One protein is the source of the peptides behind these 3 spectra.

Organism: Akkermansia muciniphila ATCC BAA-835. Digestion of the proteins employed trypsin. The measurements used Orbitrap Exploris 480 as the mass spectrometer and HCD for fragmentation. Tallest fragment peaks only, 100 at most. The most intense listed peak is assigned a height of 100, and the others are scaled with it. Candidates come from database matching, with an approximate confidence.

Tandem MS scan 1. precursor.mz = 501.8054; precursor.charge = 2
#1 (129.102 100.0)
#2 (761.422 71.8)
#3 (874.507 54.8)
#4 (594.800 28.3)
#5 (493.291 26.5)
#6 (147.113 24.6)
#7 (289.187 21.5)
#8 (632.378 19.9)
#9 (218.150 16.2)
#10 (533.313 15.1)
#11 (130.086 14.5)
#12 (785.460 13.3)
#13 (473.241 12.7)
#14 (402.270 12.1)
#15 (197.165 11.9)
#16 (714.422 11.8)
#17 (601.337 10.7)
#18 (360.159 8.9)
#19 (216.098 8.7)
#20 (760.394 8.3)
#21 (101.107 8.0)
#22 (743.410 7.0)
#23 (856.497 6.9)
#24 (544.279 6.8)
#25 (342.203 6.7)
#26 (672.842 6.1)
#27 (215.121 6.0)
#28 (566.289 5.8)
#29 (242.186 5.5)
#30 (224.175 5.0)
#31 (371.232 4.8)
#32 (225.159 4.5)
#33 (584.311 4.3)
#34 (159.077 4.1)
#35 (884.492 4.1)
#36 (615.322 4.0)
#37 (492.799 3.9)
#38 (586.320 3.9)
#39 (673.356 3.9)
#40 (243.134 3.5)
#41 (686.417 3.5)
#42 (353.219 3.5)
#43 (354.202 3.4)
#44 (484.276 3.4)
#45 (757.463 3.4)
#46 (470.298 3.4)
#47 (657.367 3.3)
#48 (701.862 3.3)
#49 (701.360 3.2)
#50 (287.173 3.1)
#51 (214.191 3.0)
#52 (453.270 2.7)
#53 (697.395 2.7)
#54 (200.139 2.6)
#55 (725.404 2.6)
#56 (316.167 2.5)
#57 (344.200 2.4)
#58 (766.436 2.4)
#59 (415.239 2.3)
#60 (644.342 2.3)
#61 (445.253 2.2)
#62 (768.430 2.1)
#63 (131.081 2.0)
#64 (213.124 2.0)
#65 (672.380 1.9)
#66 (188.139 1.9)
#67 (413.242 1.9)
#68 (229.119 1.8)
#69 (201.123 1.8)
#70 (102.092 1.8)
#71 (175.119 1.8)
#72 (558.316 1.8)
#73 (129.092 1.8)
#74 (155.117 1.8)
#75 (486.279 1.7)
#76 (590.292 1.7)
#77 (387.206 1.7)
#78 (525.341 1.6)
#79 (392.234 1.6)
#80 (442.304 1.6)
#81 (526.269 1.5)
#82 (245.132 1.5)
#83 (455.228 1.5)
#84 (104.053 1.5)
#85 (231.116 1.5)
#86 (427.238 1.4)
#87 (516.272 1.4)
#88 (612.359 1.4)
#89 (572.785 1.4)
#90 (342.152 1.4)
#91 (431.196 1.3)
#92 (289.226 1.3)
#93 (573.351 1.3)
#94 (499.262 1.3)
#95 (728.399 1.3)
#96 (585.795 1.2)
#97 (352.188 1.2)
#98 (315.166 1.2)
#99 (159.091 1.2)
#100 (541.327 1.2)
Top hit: KLEVMIAAK
Confidence in the match: secure, 99%
Peak annotations: 147.113 is y1 | 218.150 is y2 | 289.187 is y3 | 402.270 is y4 | 533.313 is y5 | 632.378 is y6 | 761.422 is y7 | 874.507 is y8 | 242.186 is b2 | 371.232 is b3 | 470.298 is b4 | 601.337 is b5 | 714.422 is b6 | 785.460 is b7 | 856.497 is b8 | 129.102 is y1-H2O | 130.086 is y1-NH3 | 200.139 is y2-H2O | 201.123 is y2-NH3 | 743.410 is y7-H2O | 224.175 is b2-H2O | 225.159 is b2-NH3 | 353.219 is b3-H2O | 354.202 is b3-NH3 | 453.270 is b4-NH3 | 584.311 is b5-NH3 | 697.395 is b6-NH3 | 768.430 is b7-NH3 | 101.107 is a1 | 214.191 is a2 | 442.304 is a4 | 757.463 is a7 | 492.799 is p-H2O(2+) | 493.291 is p-NH3(2+) | 229.119 is internal EV | 231.116 is internal VM | 243.134 is internal LE | 245.132 is internal MI | 316.167 is internal MIA | 342.203 is internal LEV | 344.200 is internal VMI | 360.159 is internal EVM | 387.206 is internal MIAA | 415.239 is internal VMIA | 473.241 is internal LEVM | 104.053 is imm. M

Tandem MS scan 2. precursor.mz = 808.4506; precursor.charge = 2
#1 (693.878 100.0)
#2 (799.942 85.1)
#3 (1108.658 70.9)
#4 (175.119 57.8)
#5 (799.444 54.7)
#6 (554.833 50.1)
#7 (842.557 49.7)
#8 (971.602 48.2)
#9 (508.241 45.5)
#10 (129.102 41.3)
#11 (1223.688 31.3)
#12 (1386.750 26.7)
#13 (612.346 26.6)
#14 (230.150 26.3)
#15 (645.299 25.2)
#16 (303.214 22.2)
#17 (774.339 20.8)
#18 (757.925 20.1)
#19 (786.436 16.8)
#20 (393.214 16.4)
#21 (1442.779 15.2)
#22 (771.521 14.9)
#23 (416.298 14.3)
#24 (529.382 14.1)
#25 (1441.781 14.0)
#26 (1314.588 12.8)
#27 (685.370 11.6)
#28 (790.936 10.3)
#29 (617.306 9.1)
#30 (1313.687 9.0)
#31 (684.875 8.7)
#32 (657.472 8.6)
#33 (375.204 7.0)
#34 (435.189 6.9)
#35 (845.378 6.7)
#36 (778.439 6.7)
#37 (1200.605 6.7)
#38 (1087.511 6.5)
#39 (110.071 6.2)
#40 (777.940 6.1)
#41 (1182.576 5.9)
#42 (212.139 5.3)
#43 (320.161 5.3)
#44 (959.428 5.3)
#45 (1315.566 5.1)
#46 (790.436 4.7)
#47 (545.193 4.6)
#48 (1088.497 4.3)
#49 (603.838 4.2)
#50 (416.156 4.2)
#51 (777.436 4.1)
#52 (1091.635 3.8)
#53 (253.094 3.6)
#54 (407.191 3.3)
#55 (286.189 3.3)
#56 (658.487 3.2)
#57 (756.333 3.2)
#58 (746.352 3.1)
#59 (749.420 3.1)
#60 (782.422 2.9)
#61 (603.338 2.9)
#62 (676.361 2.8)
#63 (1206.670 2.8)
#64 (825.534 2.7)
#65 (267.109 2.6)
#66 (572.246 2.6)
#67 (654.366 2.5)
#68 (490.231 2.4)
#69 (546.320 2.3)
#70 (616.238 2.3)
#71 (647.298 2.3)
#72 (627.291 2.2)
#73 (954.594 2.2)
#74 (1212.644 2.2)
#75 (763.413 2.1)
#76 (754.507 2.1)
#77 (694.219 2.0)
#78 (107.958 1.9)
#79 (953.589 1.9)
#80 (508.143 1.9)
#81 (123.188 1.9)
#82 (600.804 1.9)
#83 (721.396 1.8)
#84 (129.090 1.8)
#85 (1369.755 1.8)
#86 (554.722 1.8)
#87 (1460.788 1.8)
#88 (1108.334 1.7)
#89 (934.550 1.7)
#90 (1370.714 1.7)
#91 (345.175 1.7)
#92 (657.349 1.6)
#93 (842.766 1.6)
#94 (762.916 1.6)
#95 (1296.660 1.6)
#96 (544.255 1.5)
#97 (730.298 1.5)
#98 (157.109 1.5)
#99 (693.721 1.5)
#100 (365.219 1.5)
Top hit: TKYDHEANKLLKR
Confidence in the match: secure, 99%
Peak annotations: 175.119 is y1 | 303.214 is y2 | 416.298 is y3 | 529.382 is y4 | 657.472 is y5 | 771.521 is y6 | 842.557 is y7 | 971.602 is y8 | 1108.658 is y9 | 554.833 is y9(2+) | 1223.688 is y10 | 612.346 is y10(2+) | 1386.750 is y11 | 693.878 is y11(2+) | 757.925 is y12(2+) | 230.150 is b2 | 393.214 is b3 | 508.241 is b4 | 645.299 is b5 | 774.339 is b6 | 845.378 is b7 | 959.428 is b8 | 1087.511 is b9 | 1200.605 is b10 | 600.804 is b10(2+) | 1313.687 is b11 | 657.349 is b11(2+) | 1441.781 is b12 | 721.396 is b12(2+) | 157.109 is y1-H2O | 286.189 is y2-NH3 | 825.534 is y7-NH3 | 953.589 is y8-H2O | 1091.635 is y9-NH3 | 546.320 is y9-NH3(2+) | 1206.670 is y10-NH3 | 603.338 is y10-H2O(2+) | 603.838 is y10-NH3(2+) | 684.875 is y11-H2O(2+) | 685.370 is y11-NH3(2+) | 749.420 is y12-NH3(2+) | 212.139 is b2-H2O | 375.204 is b3-H2O | 490.231 is b4-H2O | 627.291 is b5-H2O | 756.333 is b6-H2O | 1296.660 is b11-NH3 | 365.219 is a3 | 617.306 is a5 | 746.352 is a6 | 799.444 is p-H2O(2+) | 799.942 is p-NH3(2+) | 253.094 is internal DH | 267.109 is internal HE | 407.191 is internal KYD | 416.156 is internal YDH | 544.255 is internal KYDH | 110.071 is imm. H | 954.594 is y8-H2O iso1 | 1442.779 is b12 iso1

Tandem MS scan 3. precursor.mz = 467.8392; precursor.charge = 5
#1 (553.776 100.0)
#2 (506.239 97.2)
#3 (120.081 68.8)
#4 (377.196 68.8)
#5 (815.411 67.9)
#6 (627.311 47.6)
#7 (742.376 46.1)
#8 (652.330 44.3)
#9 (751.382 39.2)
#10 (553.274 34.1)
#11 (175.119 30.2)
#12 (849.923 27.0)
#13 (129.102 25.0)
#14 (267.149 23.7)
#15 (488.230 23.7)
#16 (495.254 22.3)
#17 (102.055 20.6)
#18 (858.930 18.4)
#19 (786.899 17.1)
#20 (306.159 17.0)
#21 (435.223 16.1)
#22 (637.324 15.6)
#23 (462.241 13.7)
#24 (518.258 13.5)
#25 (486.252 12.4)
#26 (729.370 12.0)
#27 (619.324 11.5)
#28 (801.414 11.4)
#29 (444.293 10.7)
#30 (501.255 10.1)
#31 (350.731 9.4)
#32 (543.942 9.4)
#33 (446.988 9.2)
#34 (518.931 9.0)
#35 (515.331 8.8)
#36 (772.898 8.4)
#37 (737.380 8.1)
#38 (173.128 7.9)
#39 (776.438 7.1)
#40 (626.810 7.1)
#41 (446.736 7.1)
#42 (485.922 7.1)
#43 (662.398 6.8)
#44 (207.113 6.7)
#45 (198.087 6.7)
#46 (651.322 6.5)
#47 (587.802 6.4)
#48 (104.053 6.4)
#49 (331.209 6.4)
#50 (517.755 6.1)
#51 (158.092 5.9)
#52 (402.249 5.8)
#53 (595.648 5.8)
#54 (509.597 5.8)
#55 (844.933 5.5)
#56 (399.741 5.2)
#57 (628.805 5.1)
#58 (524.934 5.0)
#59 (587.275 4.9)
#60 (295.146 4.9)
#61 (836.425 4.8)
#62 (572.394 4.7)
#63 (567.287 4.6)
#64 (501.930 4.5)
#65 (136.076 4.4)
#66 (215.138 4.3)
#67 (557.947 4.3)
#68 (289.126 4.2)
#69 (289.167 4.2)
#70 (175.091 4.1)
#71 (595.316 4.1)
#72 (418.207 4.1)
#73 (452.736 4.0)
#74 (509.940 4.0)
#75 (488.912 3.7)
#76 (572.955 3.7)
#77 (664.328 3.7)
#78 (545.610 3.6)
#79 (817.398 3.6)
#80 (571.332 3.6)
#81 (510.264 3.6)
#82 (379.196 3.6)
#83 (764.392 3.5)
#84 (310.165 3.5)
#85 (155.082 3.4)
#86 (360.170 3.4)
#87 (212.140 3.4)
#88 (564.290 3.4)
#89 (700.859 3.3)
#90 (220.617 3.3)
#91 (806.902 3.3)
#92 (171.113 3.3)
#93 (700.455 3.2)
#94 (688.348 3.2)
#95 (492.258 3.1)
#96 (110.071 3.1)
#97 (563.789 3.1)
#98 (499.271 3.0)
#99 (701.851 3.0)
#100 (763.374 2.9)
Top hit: VKERGDRWFEPTAGSLEAMR
Confidence in the match: secure, 99%
Peak annotations: 175.119 is y1 | 306.159 is y2 | 377.196 is y3 | 506.239 is y4 | 619.324 is y5 | 310.165 is y5(2+) | 763.374 is y7 | 652.330 is b10(2+) | 435.223 is b10(3+) | 700.859 is b11(2+) | 751.382 is b12(2+) | 501.255 is b12(3+) | 786.899 is b13(2+) | 524.934 is b13(3+) | 815.411 is b14(2+) | 543.942 is b14(3+) | 858.930 is b15(2+) | 572.955 is b15(3+) | 158.092 is y1-NH3 | 360.170 is y3-NH3 | 488.230 is y4-H2O | 688.348 is y6-H2O | 742.376 is b12-H2O(2+) | 806.902 is b14-NH3(2+) | 849.923 is b15-H2O(2+) | 102.055 is imm. E | 104.053 is imm. M | 120.081 is imm. F

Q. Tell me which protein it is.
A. Uncharacterized protein (Amuc_1473, B2UL22).

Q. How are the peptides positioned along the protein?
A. TKYDHEANKLLKR (153-165), KLEVMIAAK (211-219), VKERGDRWFEPTAGSLEAMR (280-299).

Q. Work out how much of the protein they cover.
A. They cover 10% of the protein, 42 of its 408 residues.